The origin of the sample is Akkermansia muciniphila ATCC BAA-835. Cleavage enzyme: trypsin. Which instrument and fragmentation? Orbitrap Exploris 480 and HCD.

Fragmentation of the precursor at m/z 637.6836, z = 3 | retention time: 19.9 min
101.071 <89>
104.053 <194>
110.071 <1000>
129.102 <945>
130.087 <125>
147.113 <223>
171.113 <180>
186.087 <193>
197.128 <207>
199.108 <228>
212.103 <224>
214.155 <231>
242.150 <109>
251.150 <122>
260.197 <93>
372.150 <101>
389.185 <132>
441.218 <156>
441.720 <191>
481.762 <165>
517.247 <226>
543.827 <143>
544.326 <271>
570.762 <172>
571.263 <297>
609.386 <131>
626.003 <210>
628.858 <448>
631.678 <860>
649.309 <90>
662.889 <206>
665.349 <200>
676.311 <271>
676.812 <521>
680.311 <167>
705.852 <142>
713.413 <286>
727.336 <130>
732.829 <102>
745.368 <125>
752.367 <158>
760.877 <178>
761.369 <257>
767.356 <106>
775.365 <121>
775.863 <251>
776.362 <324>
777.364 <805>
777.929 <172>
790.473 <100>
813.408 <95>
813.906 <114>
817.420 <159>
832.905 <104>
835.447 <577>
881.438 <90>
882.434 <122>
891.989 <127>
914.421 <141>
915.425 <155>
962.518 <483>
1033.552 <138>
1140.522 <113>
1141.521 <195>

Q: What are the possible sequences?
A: QLDETGARLHTTSQLLK, high, 99%

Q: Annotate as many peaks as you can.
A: a1 (101.071); imm. H (110.071); y1-H2O (129.102); y1-NH3 (130.087); y1 (147.113); a2 (214.155); b2 (242.150); y2 (260.197); precursor-H2O^3 (631.678); y12^2 (662.889); b13^2 (705.852); y13^2 (713.413); b14-H2O^2 (760.877); b14-NH3^2 (761.369); y14^2 (777.929); y7 (790.473); b15-H2O^2 (817.420); y15^2 (835.447); y16^2 (891.989)
Probable second peptide in the scan: MKNQEIHLPTPNPEHPYGGGNGR, 4+, precursor 636.56. Ions: y6 (517.247); y7 (680.311); y8 (777.364); y9 (914.421); y11 (1140.522)